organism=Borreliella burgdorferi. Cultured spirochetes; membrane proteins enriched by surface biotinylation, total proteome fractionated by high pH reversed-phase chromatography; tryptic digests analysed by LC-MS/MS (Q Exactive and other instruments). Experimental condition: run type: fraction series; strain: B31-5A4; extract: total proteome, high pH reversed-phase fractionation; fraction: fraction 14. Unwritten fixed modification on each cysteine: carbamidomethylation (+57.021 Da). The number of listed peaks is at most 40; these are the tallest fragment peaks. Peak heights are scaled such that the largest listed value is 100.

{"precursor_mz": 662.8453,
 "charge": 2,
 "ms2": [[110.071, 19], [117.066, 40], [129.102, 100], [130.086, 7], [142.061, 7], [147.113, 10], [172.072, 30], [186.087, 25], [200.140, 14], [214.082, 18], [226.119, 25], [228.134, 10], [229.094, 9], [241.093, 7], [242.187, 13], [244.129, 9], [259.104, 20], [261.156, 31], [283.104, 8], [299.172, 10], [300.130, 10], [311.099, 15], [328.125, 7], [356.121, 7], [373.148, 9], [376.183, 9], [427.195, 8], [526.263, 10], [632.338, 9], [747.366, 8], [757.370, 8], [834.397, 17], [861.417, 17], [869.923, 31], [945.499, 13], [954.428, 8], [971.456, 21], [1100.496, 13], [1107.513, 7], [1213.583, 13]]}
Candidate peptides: no reliable match
Precursor neutral mass: 1323.676 Da